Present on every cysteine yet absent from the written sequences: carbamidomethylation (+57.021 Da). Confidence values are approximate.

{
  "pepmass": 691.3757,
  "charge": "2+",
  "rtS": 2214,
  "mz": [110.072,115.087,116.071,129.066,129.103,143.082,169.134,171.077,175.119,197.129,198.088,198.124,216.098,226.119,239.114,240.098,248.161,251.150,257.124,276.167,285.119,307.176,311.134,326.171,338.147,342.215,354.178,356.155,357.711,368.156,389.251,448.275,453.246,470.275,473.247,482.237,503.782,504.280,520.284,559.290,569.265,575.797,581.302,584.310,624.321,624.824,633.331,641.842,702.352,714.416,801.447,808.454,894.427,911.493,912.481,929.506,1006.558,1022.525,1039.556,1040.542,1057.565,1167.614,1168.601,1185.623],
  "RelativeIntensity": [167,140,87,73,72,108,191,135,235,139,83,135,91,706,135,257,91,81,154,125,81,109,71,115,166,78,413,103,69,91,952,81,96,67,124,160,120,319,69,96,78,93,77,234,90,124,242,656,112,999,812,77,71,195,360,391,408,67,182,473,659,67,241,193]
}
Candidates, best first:
* VPQQQSPLDLTR	0.99
Modifications: none | Molecular formula: C59H100N18O20 | Explained intensity: 74% | Bond coverage: 10 of 11 | Measured neutral mass: 1380.737 Da
Fragment matches:
* 714.42 = y6
* 389.25 = y3
* 801.45 = y7
* 226.12 = int PQ
* 1057.57 = y9
* 641.84 = y11²⁺
* 1040.54 = y9-NH3
* 354.18 = int PQQ
* 929.51 = y8
* 912.48 = y8-NH3
* 504.28 = y4
* 633.33 = y11-NH3²⁺
* 1168.60 = y10-NH3
* 175.12 = y1
* 584.31 = y10-H2O²⁺
* 911.49 = y8-H2O
* 1185.62 = y10
* 169.13 = a2
* 1039.56 = y9-H2O
* 482.24 = int PQQQ
* 257.12 = int QQ
* 197.13 = b2
* 198.12 = int PQ-CO
* 276.17 = y2
* 326.17 = int PLD
* 307.18 = b3-H2O
* 453.25 = b4
* 216.10 = int QS
* 198.09 = int QS-H2O
* 569.27 = int PQQQS
* 581.30 = b5
* 520.28 = y9-H2O²⁺
* 357.71 = y6²⁺
* 1167.61 = y10-H2O

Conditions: Sample source (organism): Homo sapiens. Ion dissociation was performed by HCD.